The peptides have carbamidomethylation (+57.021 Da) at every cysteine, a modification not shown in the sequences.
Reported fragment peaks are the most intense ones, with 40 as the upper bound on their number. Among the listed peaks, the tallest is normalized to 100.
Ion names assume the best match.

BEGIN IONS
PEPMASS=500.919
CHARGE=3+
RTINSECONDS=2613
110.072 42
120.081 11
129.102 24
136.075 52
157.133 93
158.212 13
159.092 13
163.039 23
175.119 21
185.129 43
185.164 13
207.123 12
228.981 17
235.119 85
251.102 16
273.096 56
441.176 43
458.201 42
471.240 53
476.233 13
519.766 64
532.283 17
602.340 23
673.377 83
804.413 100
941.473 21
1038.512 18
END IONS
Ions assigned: imm. H = 110.072 | imm. Y = 136.075 | a2 = 157.133 | imm. W = 159.092 | y1 = 175.119 | b2 = 185.129 | int. PH-CO = 207.123 | int. PH = 235.119 | y8²⁺ = 471.240 | y9²⁺ = 519.766 | y5 = 602.340 | y6 = 673.377 | y7 = 804.413 | y8 = 941.473 | y9 = 1038.512
Top candidate: LADYPHMAAWIGR
Estimated probability: 99%
Molecular formula: C69H101N19O17S; Bonds covered: 7 of 12; Protein: glutathione transferase (CCNA_03185, A0A0H3CBN5); Protein positions: 175-187; Observed mass: 1499.735 Da; Residues the ladder does not order: L1-A2, D3-Y4, A9-G12

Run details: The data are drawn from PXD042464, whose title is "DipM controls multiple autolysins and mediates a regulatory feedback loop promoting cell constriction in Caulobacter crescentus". The analysed material came from Caulobacter vibrioides. The sample: strain: NA1000 derivative; material: cells; extract: anti-FLAG co-immunoprecipitation after formaldehyde crosslinking. The protein sample was treated with trypsin for digestion. Peptides were fragmented with HCD and the spectra were recorded on Q Exactive Plus.